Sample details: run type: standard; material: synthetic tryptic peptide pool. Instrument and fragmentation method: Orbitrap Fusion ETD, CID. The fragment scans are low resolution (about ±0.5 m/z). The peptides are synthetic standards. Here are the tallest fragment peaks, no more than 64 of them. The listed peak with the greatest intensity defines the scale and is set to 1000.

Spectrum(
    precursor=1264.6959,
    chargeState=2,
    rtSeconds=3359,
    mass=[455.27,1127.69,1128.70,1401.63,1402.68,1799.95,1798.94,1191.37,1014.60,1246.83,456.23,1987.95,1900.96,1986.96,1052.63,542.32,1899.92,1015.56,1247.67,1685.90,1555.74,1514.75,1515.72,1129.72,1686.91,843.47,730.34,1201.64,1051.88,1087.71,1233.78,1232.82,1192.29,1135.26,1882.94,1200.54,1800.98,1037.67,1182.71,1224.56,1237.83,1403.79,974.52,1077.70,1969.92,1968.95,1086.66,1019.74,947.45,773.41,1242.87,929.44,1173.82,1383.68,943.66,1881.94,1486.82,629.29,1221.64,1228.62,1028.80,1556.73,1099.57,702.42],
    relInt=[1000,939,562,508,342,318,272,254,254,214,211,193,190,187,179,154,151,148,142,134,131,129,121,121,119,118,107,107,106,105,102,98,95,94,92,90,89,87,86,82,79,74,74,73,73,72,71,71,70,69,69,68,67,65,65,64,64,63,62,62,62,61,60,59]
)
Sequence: IQLAPAVHLALPTC(+57.02)SLLTSSPPLE
Certainty: 99%
Chemical formula: C114H190N28O34S | Bond coverage: 11 of 23 | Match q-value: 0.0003 | Residues the ladder does not order: I1-L3, P5-L9, P12-L16, P21-L23
Ion assignments: y4 at 455.27, y4 13C at 456.23, y5 at 542.32, y6 at 629.29, y7 at 730.34, y8 at 843.47, b9 at 943.66, b10 at 1014.60, b10 13C at 1015.56, b20++ at 1037.67, y20++ at 1051.88, y21++ at 1087.71, a11 at 1099.57, b11 at 1127.69, b11 13C at 1128.70, b23++ at 1191.37, y13-H2O at 1383.68, y13 at 1401.63, y13 13C at 1402.68, y14 at 1514.75, y14 13C at 1515.72, b15-NH3 at 1555.74, b15-NH3 13C at 1556.73, b16 at 1685.90, b16 13C at 1686.91, b17 at 1798.94, b17 13C at 1799.95, b18-H2O at 1881.94, b18-NH3 at 1882.94, b18 at 1899.92, b18 13C at 1900.96, b19-H2O at 1968.95, b19-H2O 13C at 1969.92, b19 at 1986.96, b19 13C at 1987.95